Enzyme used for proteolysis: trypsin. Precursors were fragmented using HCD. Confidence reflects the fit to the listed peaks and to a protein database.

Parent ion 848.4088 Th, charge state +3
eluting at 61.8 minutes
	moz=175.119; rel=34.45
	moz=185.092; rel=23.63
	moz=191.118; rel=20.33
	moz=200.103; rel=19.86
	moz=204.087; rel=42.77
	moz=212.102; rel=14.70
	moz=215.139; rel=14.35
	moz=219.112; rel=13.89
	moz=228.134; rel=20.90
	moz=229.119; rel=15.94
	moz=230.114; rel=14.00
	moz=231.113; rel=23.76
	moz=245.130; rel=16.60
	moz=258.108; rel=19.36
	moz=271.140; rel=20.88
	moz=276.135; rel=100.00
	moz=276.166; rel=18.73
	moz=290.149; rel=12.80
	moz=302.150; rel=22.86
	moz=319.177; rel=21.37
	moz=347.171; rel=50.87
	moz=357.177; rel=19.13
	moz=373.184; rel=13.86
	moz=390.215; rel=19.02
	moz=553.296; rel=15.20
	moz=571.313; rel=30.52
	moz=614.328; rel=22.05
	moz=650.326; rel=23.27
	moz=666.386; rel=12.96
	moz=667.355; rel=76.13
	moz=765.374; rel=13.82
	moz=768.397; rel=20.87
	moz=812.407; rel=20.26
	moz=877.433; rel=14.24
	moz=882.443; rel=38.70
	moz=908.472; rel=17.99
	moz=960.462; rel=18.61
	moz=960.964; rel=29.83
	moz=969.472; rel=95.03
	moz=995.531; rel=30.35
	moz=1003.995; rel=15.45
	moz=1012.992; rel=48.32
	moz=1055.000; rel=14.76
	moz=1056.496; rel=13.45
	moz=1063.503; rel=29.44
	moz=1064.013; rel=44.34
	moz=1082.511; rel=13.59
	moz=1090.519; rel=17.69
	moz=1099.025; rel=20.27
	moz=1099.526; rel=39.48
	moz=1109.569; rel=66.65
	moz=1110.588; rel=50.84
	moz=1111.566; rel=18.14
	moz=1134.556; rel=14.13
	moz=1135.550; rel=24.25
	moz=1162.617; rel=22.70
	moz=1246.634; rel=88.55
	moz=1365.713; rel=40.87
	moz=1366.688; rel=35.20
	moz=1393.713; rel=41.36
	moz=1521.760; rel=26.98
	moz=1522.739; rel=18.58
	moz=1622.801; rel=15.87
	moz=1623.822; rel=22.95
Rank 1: GAFAATSPSMTQFHNLNTPFFTR
Conf.: high
Also possible: n/a
Mods: none
Precursor mass error: -0.7 ppm
Neutral mass: 2542.205 Da
Order taken from the database: G1-F3, P8-S9, P19-F21
What each peak is: 175.119: y1 | 185.092: internal SP | 191.118: internal AF-CO | 212.102: internal TQ-H2O | 219.112: internal AF | 228.134: internal NL | 230.114: internal TQ | 245.130: internal PF | 276.135: b3 | 276.166: y2 | 290.149: internal AFA | 319.177: a4 | 347.171: b4 | 357.177: internal ATSP | 650.326: y5-NH3 | 667.355: y5 | 768.397: y6 | 877.433: y14^2 | 882.443: y7 | 960.462: y16-H2O^2 | 960.964: y16-NH3^2 | 969.472: y16^2 | 995.531: y8 | 1003.995: y17-H2O^2 | 1012.992: y17^2 | 1055.000: y18-NH3^2 | 1063.503: y18^2 | 1064.013: y18^2 iso1 | 1090.519: y19-NH3^2 | 1099.025: y19^2 | 1099.526: y19^2 iso1 | 1109.569: y9 | 1134.556: y20^2 | 1246.634: y10 | 1393.713: y11 | 1521.760: y12 | 1622.801: y13